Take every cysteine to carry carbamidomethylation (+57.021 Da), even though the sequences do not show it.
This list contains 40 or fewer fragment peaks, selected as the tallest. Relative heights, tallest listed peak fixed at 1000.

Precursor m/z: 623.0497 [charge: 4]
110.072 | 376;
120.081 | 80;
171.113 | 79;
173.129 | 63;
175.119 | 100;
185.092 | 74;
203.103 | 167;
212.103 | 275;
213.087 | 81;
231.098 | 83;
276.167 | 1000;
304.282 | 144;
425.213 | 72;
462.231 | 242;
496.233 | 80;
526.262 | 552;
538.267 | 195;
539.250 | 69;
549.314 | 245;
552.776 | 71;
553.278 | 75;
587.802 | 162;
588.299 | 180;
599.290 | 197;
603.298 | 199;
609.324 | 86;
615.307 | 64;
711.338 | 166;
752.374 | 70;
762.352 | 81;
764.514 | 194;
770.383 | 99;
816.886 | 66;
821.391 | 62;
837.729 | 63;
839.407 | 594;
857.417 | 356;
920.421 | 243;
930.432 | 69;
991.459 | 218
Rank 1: SSLHTPFSPNSETLASAYHAN(+0.98)TR
Match confidence: confident
Could also be: nothing close
PTMs: deamidation on N21; Molecular formula: C107H161N31O38; Mass error: +3.1 ppm; Share of listed intensity explained: 77%; Backbone bonds with an ion: 14 of 22; Source protein: Transcription factor 20 (TCF20, Q9UGU0); Location: 1046-1068; Residues the ladder does not order: S1-H4, P6-F7, P9-N10, S11-E12, S16-A17, A20-N21
Peaks accounted for: 110.072 imm(H), 120.081 imm(F), 175.119 y1, 185.092 SP internal, 203.103 ET-CO internal, 212.103 PN internal, 213.087 ET-H2O internal, 231.098 ET internal, 276.167 y2, 425.213 b4, 462.231 y4, 496.233 y9++, 526.262 b5, 552.776 y10++, 553.278 y10++ 13C, 599.290 y5, 603.298 y11++, 711.338 y13++, 752.374 b7-H2O, 762.352 y6, 770.383 b7, 816.886 y15++, 839.407 b8-H2O, 857.417 b8, 920.421 y8, 991.459 y9

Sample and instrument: Sampled organism(s): Homo sapiens. Conditions of this sample: strain: U2OS; material: cells; extract: SUMO-modified peptides enriched; method: Q Exactive HF, fractionated; fraction: fraction 4. The digestion used trypsin. Spectra were acquired by HCD fragmentation.